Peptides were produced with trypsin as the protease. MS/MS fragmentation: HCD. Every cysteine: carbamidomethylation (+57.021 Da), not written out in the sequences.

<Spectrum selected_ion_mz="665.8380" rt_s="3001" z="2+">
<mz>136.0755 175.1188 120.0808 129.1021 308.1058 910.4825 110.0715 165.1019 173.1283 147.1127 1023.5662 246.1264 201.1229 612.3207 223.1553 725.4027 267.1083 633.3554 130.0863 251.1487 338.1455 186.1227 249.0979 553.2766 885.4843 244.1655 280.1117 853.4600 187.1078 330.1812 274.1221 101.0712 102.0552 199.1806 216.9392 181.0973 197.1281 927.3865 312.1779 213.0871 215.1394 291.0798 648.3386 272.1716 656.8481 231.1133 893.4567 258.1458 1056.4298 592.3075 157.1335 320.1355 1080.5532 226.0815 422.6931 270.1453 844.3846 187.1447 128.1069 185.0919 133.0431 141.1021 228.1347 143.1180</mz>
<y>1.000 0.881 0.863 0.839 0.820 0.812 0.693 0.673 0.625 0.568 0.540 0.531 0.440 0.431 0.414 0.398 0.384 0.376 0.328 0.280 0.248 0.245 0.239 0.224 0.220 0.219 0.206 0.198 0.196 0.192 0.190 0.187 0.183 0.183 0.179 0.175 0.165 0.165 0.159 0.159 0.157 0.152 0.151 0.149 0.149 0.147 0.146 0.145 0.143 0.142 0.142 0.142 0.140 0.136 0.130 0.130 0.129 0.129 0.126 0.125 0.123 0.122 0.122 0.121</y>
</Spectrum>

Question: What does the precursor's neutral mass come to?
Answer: 1329.661 Da = 2 × (m/z − 1.00728).

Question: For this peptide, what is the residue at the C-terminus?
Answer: R = arginine.

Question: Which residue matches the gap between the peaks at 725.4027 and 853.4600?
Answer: Subtraction gives 128.0573, which matches the residue mass of glutamine (Q) (128.0586).

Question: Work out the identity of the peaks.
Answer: 175.1188 y1 +R, 312.1779 y2 +H, 612.3207 y5 +SNV, 725.4027 y6 +L, 853.4600 y7 +Q, 910.4825 y8 +G, 1023.5662 y9 +L, 592.3075 y10^2+ +C, 308.1058 b2 +FC, 893.4567 y8-NH3, 280.1117 a2, 101.0712 Q immonium, 110.0715 H immonium, 120.0808 F immonium, 133.0431 C(cam) immonium

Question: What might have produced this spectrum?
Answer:
- FCLGQLSNVHR, 0.99

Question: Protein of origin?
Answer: Mothers against decapentaplegic homolog 4 (Smad4, P97471), residues 361 to 371.

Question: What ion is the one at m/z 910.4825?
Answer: At m/z 910.4825: y8, corresponding to the last 8 residues (GQLSNVHR), charge 1+.

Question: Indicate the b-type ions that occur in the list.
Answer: b2.

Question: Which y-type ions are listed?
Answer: y1, y2, y5, y6, y7, y8, y9 and y10.